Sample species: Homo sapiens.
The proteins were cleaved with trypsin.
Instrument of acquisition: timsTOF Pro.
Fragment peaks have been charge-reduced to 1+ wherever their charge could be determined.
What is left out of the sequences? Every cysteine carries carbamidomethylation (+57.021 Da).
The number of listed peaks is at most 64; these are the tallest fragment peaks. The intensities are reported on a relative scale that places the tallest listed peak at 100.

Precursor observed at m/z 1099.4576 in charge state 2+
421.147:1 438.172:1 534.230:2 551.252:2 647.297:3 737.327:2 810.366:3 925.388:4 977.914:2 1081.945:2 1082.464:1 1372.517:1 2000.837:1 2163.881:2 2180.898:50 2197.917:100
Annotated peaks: 421.147 (b4-NH3), 438.172 (b4), 534.230 (b5-NH3), 551.252 (b5), 647.297 (y5), 810.366 (y6), 925.388 (y7), 977.914 (y16^2), 2197.917 (p)
Top candidate: QDGHLWCSTTSN[Deamidated]YEQDQK
Probability correct: 90%
Monoisotopic mass: 2196.9018 Da
Matched intensity: 67%
Bond coverage: 6 of 17
Source protein: Fibronectin (FN1, P02751)
Residues the ladder does not order: Q1-D2, G3-H4, W6-S11, E14-K18